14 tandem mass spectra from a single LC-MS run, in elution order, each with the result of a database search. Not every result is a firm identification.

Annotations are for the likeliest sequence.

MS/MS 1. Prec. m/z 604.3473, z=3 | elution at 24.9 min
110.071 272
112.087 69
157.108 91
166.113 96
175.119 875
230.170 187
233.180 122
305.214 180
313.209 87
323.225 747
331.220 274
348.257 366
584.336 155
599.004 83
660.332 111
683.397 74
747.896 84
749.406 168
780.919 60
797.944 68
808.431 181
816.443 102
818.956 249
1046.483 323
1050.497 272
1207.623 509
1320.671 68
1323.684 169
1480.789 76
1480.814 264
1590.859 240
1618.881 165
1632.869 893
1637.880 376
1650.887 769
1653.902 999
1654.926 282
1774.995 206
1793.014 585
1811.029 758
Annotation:
175.119,y1+ +R
331.220,y2+ +R
166.113,y2++
683.397,b6++
1480.814,b7+ +D
818.956,b8++ +R
157.108,y1-H2O+
313.209,y2-H2O+
1811.029,p+
112.087,immonium R-NH3
305.214,intact tag
Possible identities:
1. (+304.21)-K(+304.21)LQEEEDRR, 0.90
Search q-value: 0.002

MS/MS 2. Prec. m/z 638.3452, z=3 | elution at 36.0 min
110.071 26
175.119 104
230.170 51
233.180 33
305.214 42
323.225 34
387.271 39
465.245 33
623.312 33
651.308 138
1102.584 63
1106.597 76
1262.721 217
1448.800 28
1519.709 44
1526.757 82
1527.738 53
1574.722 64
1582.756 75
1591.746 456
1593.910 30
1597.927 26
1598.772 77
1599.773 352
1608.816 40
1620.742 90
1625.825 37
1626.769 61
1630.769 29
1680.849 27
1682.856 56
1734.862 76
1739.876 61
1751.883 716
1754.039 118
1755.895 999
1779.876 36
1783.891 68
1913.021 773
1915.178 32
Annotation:
175.119,y1+ +R
387.271,y3+ +VL
1262.721,y8+
465.245,b1+ +(+304.21)-C(+57.02)
651.308,b3+ +GE
1526.757,b8+
1625.825,b9+ +V
623.312,a3+
1913.021,p+
305.214,intact tag
Possible identities:
1. (+304.21)-C(+57.02)GEPC(+57.02)K(+304.21)GEVLR, 0.90
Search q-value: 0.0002
Taxon: Rattus norvegicus

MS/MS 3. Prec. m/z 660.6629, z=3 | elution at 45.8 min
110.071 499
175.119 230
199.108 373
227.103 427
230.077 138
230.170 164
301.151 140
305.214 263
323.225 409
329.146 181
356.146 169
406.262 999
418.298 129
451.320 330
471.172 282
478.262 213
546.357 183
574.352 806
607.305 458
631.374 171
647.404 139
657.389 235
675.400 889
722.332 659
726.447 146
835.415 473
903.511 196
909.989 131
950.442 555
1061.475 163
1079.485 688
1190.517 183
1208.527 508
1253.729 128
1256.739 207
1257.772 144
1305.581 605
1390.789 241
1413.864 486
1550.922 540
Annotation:
175.119,y1+ +R
478.262,y4+ +TTT
607.305,y5+ +E
722.332,y6+ +D
835.415,y7+ +L
950.442,y8+ +D
1079.485,y9+ +E
1208.527,y10+ +E
1305.581,y11+ +P
406.262,b1+ +(+304.21)-T
574.352,b3+ +PA
675.400,b4+ +T
1061.475,y9-H2O+
1190.517,y10-H2O+
657.389,b4-H2O+
546.357,a3+
647.404,a4+
199.108,int(TP)
227.103,int(PE)
356.146,int(PEE)
471.172,int(PEED)
305.214,intact tag
Possible identities:
1. (+304.21)-TPATPEEDLDETTTR, 0.99
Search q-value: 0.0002
Taxon: Rattus norvegicus

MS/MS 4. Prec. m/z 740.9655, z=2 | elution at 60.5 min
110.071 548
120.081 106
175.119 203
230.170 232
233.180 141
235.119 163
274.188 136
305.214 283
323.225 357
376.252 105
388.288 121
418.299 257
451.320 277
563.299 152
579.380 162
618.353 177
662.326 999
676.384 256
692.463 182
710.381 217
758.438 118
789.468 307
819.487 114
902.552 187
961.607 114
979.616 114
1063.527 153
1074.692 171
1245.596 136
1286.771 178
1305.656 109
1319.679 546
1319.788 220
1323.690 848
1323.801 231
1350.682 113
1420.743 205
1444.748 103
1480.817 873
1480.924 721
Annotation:
451.320,y1+ +K(+304.21)
579.380,y2+ +Q
692.463,y3+ +I
563.299,b2+ +(+304.21)-EE
676.384,b3+ +I
789.468,b4+ +I
902.552,b5+ +I
1480.924,p+
305.214,intact tag
Possible identities:
1. (+304.21)-EEIIIQK(+304.21), 0.35
2. (+304.21)-EELIIQK(+304.21), 0.35
3. (+304.21)-ILEELQK(+304.21), 0.15

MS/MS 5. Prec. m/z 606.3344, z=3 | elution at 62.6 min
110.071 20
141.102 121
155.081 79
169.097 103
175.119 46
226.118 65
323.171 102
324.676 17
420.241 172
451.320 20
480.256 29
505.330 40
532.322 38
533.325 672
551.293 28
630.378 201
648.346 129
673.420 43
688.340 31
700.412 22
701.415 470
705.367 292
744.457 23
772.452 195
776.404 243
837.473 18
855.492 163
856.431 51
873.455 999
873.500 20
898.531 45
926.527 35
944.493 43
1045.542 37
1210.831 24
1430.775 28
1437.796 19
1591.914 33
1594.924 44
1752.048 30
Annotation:
175.119,y1+ +R
480.256,y4+ +SFA
551.293,y5+ +A
648.346,y6+ +P
324.676,y6++
705.367,y7+ +G
776.404,y8+ +A
873.455,y9+ +P
944.493,y10+ +A
1045.542,y11+ +T
420.241,b1+ +(+304.21)-D
533.325,b2+ +L
630.378,b3+ +P
701.415,b4+ +A
772.452,b5+ +A
873.500,b6+ +T
688.340,y7-NH3+
856.431,y9-NH3+
855.492,b6-H2O+
926.527,b7-H2O+
505.330,a2+
673.420,a4+
744.457,a5+
141.102,int(PA-CO)
155.081,int(GP)
169.097,int(PA)
226.118,int(PAG)
323.171,int(PAGP)
Possible identities:
1. (+304.21)-DLPAATAPAGPASFAR, 0.99
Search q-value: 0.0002

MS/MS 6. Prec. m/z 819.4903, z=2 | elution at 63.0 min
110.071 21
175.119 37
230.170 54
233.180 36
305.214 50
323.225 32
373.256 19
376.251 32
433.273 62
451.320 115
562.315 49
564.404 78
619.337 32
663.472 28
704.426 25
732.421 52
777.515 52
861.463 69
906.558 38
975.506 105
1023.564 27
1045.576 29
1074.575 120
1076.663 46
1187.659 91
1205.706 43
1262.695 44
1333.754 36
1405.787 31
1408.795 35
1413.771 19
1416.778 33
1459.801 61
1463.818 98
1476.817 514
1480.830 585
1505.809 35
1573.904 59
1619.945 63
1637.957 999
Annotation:
451.320,y1+ +K(+304.21)
564.404,y2+ +L
663.472,y3+ +V
777.515,y4+ +N
906.558,y5+ +E
1076.663,y7+ +GL
1205.706,y8+ +E
433.273,b1+ +(+304.21)-Q
562.315,b2+ +E
619.337,b3+ +G
732.421,b4+ +L
861.463,b5+ +E
975.506,b6+ +N
1074.575,b7+ +V
1187.659,b8+ +L
704.426,a4+
305.214,intact tag
Possible identities:
1. (+304.21)-QEGLENVLK(+304.21), 0.99
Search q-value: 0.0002
Taxon: Rattus norvegicus

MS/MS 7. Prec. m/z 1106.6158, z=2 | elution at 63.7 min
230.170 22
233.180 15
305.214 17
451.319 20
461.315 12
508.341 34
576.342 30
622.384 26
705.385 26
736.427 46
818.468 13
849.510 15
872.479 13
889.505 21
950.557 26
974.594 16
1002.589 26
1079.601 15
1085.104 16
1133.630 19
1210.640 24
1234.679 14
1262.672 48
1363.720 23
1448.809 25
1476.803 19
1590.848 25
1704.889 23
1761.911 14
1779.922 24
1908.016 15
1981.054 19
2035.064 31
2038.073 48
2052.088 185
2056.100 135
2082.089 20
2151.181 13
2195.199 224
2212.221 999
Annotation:
451.319,y1+ +K(+304.21)
508.341,y2+ +G
622.384,y3+ +N
736.427,y4+ +N
849.510,y5+ +I
950.557,y6+ +T
1079.601,y7+ +E
1210.640,y8+ +M
461.315,b1+ +(+304.21)-R
576.342,b2+ +D
705.385,b3+ +E
818.468,b4+ +I
889.505,b5+ +A
1002.589,b6+ +I
1133.630,b7+ +M
1262.672,b8+ +E
1363.720,b9+ +T
1476.803,b10+ +I
1590.848,b11+ +N
1704.889,b12+ +N
1761.911,b13+ +G
872.479,b5-NH3+
974.594,a6+
1234.679,a8+
1448.809,a10+
2212.221,p+
305.214,intact tag
Possible identities:
1. (+304.21)-RDEIAIMETINNGK(+304.21), 0.99
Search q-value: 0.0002
Taxon: Rattus norvegicus

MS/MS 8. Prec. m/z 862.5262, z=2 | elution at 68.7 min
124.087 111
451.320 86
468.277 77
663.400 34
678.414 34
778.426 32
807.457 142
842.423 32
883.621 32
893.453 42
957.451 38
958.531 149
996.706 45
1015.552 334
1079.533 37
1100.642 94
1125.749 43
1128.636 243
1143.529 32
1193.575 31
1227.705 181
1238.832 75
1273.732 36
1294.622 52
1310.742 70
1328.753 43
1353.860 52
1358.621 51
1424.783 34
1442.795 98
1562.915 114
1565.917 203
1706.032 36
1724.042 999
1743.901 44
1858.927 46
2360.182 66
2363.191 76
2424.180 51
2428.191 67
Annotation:
451.320,y1+ +K(+304.21)
883.621,y2+ +K(+304.21)
996.706,y3+ +L
1125.749,y4+ +E
1238.832,y5+ +L
1353.860,y6+ +D
1273.732,b9+
1724.042,p+
Possible identities:
1. (+42.01)-AASVDLELK(+304.21)K(+304.21), 0.90
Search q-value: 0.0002
Taxon: Rattus norvegicus
Probable co-eluting peptide: (+304.21)-YPIEHGIITNWDDM(+15.99)EK(+304.21) (3+, m/z 862.44): b3+ 678.414, b4+ 807.457, y4+ 842.423, y5+ 957.451, y6+ 1143.529, b8+ 1227.705, b9+ 1328.753, y8+ 1358.621, b10+ 1442.795, b12+ 1743.901, b13+ 1858.927

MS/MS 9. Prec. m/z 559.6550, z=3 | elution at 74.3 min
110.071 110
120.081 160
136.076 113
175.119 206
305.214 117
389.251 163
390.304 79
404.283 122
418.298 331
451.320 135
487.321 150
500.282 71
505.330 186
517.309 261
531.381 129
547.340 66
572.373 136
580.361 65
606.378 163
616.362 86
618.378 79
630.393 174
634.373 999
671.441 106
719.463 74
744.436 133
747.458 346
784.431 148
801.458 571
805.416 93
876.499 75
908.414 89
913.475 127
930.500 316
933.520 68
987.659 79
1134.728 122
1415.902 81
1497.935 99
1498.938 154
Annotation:
175.119,y1+ +R
389.251,y3+ +TL
517.309,y4+ +Q
630.393,y5+ +L
744.436,y6+ +N
801.458,y7+ +G
930.500,y8+ +E
418.298,b1+ +(+304.21)-I
505.330,b2+ +S
634.373,b3+ +E
747.458,b4+ +L
876.499,b5+ +E
933.520,b6+ +G
500.282,y4-NH3+
784.431,y7-NH3+
913.475,y8-NH3+
487.321,b2-H2O+
616.362,b3-H2O+
390.304,a1+
606.378,a3+
719.463,a4+
305.214,intact tag
Possible identities:
1. (+304.21)-ISELEGNLQTLR, 0.99
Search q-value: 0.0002
Taxon: Rattus norvegicus

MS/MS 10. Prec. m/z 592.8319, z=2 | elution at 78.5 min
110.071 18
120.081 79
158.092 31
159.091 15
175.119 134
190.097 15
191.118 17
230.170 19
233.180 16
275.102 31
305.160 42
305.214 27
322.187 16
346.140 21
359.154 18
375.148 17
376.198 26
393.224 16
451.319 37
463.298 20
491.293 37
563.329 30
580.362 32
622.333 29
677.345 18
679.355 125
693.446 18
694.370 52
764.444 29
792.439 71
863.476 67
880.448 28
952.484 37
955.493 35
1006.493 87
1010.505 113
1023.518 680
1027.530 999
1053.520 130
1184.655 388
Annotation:
175.119,y1+ +R
322.187,y2+ +F
393.224,y3+ +A
563.329,y5+ +GI
694.370,y6+ +M
491.293,b1+ +(+304.21)-W
622.333,b2+ +M
679.355,b3+ +G
792.439,b4+ +I
863.476,b5+ +A
158.092,y1-NH3+
305.160,y2-NH3+
376.198,y3-NH3+
677.345,y6-NH3+
463.298,a1+
764.444,a4+
1184.655,p+
120.081,immonium F
159.091,immonium W
305.214,intact tag
Possible identities:
1. (+304.21)-WMGIAFR, 0.99
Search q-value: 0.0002
Taxon: Rattus norvegicus

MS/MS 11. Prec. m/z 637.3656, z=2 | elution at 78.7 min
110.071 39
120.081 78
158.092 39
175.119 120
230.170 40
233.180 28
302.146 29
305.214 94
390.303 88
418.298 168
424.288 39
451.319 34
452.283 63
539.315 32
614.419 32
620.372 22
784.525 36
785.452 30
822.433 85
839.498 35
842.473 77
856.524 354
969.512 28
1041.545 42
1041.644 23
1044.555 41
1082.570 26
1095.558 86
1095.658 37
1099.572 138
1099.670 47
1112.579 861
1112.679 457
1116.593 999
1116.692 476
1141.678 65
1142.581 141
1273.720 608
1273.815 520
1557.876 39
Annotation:
175.119,y1+ +R
452.283,b1+ +(+304.21)-F
539.315,b2+ +S
785.452,b4+ +VF
842.473,b5+ +G
158.092,y1-NH3+
302.146,y3-NH3+
620.372,b3-H2O+
424.288,a1+
1273.720,p+
120.081,immonium F
305.214,intact tag
Possible identities:
1. (+304.21)-FSVFGLGSR, 0.90
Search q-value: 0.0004

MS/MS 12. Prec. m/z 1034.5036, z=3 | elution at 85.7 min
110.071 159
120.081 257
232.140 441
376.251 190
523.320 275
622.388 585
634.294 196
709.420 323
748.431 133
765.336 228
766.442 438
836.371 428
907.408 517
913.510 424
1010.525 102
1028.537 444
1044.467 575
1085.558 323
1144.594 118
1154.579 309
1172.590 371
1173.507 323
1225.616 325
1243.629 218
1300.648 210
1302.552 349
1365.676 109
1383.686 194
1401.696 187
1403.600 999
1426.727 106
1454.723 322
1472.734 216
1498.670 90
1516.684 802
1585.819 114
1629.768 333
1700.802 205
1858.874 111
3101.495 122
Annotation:
232.140,y2+ +GR
634.294,y5+ +WTD
765.336,y6+ +M
836.371,y7+ +A
907.408,y8+ +A
1044.467,y9+ +H
1173.507,y10+ +E
1302.552,y11+ +E
1403.600,y12+ +T
1516.684,y13+ +I
1629.768,y14+ +I
1700.802,y15+ +A
1858.874,y17+ +GT
376.251,b1+ +(+304.21)-A
523.320,b2+ +F
622.388,b3+ +V
709.420,b4+ +S
766.442,b5+ +G
913.510,b6+ +F
1028.537,b7+ +D
1085.558,b8+ +G
1172.590,b9+ +S
1243.629,b10+ +A
1300.648,b11+ +G
1401.696,b12+ +T
1472.734,b13+ +A
1585.819,b14+ +I
1498.670,y13-H2O+
748.431,b5-H2O+
1010.525,b7-H2O+
1154.579,b9-H2O+
1225.616,b10-H2O+
1383.686,b12-H2O+
1454.723,b13-H2O+
1144.594,a9+
3101.495,p+
110.071,immonium H
120.081,immonium F
Possible identities:
1. (+304.21)-AFVSGFDGSAGTAIITEEHAAMWTDGR, 0.99
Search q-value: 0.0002
Taxon: Rattus norvegicus

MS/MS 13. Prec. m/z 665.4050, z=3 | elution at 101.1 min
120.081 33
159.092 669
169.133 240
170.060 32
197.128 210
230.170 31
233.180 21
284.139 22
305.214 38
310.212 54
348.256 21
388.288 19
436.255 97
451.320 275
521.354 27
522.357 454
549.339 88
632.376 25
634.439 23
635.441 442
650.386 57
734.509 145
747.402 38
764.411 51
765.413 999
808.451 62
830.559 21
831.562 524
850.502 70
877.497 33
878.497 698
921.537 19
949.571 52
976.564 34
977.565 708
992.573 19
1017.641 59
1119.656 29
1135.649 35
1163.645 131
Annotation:
451.320,y1+ +K(+304.21)
522.357,y2+ +A
635.441,y3+ +I
734.509,y4+ +V
831.562,y5+ +P
1017.641,y6+ +W
436.255,b1+ +(+304.21)-M
549.339,b2+ +L
650.386,b3+ +T
765.413,b4+ +D
878.497,b5+ +I
977.565,b6+ +V
1163.645,b7+ +W
632.376,b3-H2O+
747.402,b4-H2O+
850.502,a5+
949.571,a6+
1135.649,a7+
169.133,int(PV-CO)
197.128,int(PV)
284.139,int(WP)
310.212,int(PVI)
159.092,immonium W
305.214,intact tag
Possible identities:
1. (+304.21)-MLTDIVWPVIAK(+304.21), 0.99
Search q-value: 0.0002
Taxon: Rattus norvegicus

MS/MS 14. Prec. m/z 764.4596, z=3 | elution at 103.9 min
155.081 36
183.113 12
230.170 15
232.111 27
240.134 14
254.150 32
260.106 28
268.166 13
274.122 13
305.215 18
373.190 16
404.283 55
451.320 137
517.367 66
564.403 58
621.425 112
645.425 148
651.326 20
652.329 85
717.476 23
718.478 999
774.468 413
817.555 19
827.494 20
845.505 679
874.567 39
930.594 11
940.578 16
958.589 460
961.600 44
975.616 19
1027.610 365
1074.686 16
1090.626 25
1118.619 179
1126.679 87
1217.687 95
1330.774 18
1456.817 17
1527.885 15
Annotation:
451.320,y1+ +K(+304.21)
564.403,y2+ +L
621.425,y3+ +G
718.478,y4+ +P
874.567,y6+ +GV
961.600,y7+ +S
1074.686,y8+ +I
404.283,b1+ +(+304.21)-V
517.367,b2+ +L
645.425,b3+ +Q
774.468,b4+ +E
845.505,b5+ +A
958.589,b6+ +L
1118.619,b7+ +C(+57.02)
1217.687,b8+ +V
1330.774,b9+ +I
827.494,b5-H2O+
940.578,b6-H2O+
1456.817,b11-H2O+
930.594,a6+
1090.626,a7+
155.081,int(PG)
232.111,int(C(+57.02)V-CO)
254.150,int(GVP)
260.106,int(C(+57.02)V)
268.166,int(PGL)
274.122,int(LC(+57.02))
373.190,int(LC(+57.02)V)
305.215,intact tag
Possible identities:
1. (+304.21)-VLQEALC(+57.02)VISGVPGLK(+304.21), 0.99
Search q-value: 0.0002

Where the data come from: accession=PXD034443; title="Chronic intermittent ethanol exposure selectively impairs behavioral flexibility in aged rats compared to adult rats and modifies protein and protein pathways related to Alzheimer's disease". The specimen is from Rattus norvegicus. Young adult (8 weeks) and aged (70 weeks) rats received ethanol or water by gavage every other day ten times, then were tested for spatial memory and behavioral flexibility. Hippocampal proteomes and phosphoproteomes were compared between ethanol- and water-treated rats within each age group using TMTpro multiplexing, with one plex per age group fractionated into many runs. Sample conditions: material: hippocampus; time: aged (70 weeks old at start); tmt mix: ethanol gavage and water gavage rats; fraction: 24. The digest was prepared with trypsin. Instrument of acquisition: Q Exactive HF.